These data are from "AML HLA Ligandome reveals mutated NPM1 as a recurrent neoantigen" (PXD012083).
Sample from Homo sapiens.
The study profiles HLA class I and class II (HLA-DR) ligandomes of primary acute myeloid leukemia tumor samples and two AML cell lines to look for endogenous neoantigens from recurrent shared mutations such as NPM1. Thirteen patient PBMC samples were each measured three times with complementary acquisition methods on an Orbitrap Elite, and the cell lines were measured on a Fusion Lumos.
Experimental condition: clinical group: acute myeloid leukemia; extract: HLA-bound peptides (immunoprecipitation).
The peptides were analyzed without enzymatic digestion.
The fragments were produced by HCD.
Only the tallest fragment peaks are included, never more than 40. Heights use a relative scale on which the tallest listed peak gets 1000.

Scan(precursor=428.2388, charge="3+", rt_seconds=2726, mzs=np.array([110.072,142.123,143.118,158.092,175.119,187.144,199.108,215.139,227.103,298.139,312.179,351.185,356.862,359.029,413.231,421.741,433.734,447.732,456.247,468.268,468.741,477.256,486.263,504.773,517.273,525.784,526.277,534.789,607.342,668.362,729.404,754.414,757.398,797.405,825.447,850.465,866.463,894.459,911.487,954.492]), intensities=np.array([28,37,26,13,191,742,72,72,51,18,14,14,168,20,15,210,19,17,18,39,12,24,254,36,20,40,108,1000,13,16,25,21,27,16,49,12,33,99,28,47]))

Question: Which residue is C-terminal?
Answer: R = arginine.

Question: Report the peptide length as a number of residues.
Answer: The peptide is 11 residues long.

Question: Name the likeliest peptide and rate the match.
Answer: TIPEAFRGVHR (prob. 0.99)

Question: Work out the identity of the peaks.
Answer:
110.072 H immonium
158.092 y1-NH3
175.119 y1
187.144 a2
199.108 int PE-CO
215.139 b2
227.103 int PE
298.139 int PEA
312.179 y2
356.862 y9+++
413.231 y7-NH3++
421.741 y7++
468.268 y4
525.784 y9-H2O++
526.277 y9-NH3++
534.789 y9++
607.342 y5-NH3
754.414 y6-NH3
825.447 y7-NH3